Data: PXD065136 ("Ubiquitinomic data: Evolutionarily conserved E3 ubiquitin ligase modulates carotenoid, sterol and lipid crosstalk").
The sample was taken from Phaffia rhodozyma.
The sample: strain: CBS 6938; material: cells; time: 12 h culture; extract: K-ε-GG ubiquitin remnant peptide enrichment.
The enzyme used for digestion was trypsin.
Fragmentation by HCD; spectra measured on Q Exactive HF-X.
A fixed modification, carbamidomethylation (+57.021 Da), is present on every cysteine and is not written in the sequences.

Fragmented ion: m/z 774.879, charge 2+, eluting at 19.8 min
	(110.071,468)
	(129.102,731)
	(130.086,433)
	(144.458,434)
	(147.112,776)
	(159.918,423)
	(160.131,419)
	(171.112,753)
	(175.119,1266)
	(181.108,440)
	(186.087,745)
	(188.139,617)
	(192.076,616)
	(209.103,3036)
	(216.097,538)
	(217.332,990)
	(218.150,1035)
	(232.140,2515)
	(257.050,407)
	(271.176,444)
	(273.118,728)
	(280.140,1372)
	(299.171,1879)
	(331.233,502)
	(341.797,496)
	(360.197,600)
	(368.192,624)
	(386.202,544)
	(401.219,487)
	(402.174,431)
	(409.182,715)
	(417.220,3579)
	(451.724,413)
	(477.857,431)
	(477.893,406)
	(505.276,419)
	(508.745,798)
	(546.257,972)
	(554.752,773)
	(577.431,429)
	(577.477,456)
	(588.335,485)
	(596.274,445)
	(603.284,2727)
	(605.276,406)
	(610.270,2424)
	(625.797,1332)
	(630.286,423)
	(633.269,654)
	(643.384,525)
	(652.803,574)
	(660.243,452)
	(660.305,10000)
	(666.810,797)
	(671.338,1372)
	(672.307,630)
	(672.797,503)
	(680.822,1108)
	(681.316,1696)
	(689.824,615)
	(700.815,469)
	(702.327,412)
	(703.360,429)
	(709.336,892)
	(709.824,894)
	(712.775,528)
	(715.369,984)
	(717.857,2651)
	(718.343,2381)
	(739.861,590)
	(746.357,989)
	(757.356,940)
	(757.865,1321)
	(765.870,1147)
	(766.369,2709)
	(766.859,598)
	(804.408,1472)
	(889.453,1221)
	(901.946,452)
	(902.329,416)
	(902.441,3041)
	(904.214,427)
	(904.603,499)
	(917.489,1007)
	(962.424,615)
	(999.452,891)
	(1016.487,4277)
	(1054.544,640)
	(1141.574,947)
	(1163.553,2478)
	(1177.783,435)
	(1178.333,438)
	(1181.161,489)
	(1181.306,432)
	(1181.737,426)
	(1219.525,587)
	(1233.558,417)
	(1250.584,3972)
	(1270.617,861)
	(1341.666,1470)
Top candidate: IGQSFNK[GG]GGEGQGR, confident
PTMs: a diglycine remnant of ubiquitin on K7; Chemical formula: C63H101N23O23; Calculated monoisotopic mass: 1547.7441 Da; Intensity explained: 55%; Bonds covered: 13 of 13; Taxon: Phaffia rhodozyma; Residues the ladder does not order: none
Peak identities:
171.112  b2
175.119  y1
186.087  internal GQ
216.097  internal QS
232.140  y2
271.176  a3
273.118  internal GQS
299.171  b3
360.197  y3
368.192  b4-18
386.202  b4
417.220  y4
451.724  y8^2
508.745  y9^2
546.257  y5
603.284  y6
625.797  y11^2
630.286  b6-17
660.305  y7
680.822  y12-18^2
681.316  y12-17^2
689.824  y12^2
709.336  y13-18^2
709.824  y13-17^2
718.343  y13^2
765.870  p-18^2
766.369  p-17^2
889.453  b7
902.441  y8
999.452  y9-17
1016.487  y9
1163.553  y10
1233.558  y11-17
1250.584  y11